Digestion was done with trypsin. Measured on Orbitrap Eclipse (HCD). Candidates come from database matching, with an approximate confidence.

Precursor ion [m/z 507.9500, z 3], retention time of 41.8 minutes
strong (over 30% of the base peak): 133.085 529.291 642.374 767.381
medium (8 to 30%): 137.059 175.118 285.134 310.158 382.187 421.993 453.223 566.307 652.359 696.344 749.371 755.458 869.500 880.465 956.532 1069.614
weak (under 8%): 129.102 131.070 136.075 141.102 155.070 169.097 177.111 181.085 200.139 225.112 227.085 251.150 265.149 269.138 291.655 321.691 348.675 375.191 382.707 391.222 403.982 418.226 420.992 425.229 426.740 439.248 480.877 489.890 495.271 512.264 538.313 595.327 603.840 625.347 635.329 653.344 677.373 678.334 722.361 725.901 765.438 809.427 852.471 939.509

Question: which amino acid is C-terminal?
Arginine (R).

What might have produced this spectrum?
APFHISNILK(bio)R
Chance of being right: 90%

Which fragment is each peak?
a2 (141.102) | b2 (169.097) | y1 (175.118) | internal HI (251.150) | y2 2+ (265.149) | internal FH (285.134) | y3 2+ (321.691) | b7-H2O 2+ (375.191) | internal PFH (382.187) | a4 (425.229) | y5-NH3 2+ (426.740) | b4 (453.223) | internal PFHI (495.271) | y2-NH3 (512.264) | y2 (529.291) | a5 (538.313) | b5 (566.307) | y8-NH3 2+ (595.327) | y8 2+ (603.840) | y3-NH3 (625.347) | b6-H2O (635.329) | y3 (642.374) | b6 (653.344) | y9 2+ (677.373) | internal PFHISN (696.344) | y10 2+ (725.901) | b7-H2O (749.371) | y4 (755.458) | b7 (767.381) | y5-NH3 (852.471) | y5 (869.500) | b8 (880.465) | y6-NH3 (939.509) | y6 (956.532) | y7 (1069.614)

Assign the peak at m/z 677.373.
m/z 677.373 corresponds to y9 2+, i.e. the last 9 residues (FHISNILKR), charge 2+.

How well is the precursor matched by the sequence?
Error in ppm: -0.3 (calculated m/z 507.9501).

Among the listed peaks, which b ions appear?
b2, b4, b5, b6, b7 and b8.